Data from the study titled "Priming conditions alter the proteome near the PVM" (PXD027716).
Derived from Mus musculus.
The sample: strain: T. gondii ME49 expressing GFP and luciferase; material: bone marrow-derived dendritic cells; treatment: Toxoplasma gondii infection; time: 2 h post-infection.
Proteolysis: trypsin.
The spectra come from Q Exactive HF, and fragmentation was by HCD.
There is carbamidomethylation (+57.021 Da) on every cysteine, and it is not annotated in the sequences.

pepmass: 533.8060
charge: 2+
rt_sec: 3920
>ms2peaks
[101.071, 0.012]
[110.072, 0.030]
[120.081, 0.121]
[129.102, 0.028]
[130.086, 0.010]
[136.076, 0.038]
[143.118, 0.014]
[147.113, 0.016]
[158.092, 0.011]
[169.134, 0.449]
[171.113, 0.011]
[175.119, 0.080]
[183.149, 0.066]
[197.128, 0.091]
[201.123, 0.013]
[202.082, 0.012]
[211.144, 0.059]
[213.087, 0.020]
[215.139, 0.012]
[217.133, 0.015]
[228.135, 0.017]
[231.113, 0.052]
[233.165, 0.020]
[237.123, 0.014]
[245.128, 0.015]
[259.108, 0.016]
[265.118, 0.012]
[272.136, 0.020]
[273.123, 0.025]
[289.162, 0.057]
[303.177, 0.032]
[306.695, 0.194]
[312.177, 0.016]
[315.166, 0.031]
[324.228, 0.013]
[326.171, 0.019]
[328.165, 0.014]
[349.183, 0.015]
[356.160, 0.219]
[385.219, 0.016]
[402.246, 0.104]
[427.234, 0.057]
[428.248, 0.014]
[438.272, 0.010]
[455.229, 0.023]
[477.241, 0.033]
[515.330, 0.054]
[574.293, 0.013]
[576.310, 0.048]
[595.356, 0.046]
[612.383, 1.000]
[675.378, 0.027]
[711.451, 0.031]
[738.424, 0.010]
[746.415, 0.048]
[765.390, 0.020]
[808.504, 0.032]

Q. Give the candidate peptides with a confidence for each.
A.
#1 (pyro)-QFPVPLINR (0.99)

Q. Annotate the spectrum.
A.
m/z 101.071: immonium Q
m/z 120.081: immonium F
m/z 158.092: y1-NH3
m/z 169.134: internal PV-CO
m/z 175.119: y1
m/z 183.149: internal PL-CO
m/z 197.128: internal PV
m/z 211.144: internal PL
m/z 217.133: internal FP-CO
m/z 228.135: internal IN
m/z 231.113: a2
m/z 245.128: internal FP
m/z 259.108: b2
m/z 272.136: y2-NH3
m/z 289.162: y2
m/z 306.695: y5²⁺
m/z 324.228: internal PLI
m/z 328.165: a3
m/z 356.160: b3
m/z 385.219: y3-NH3
m/z 402.246: y3
m/z 427.234: a4
m/z 438.272: internal PLIN
m/z 455.229: b4
m/z 515.330: y4
m/z 595.356: y5-NH3
m/z 612.383: y5
m/z 711.451: y6
m/z 808.504: y7

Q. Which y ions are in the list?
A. y1, y2, y3, y4, y5, y6 and y7.

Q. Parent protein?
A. E3 ubiquitin-protein ligase RNF213 (Rnf213, E9Q555), residues 3119 to 3127.

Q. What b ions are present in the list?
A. b2, b3 and b4.

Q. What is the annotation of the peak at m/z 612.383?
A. m/z 612.383, ion y5, the last 5 residues (PLINR), charge 1+.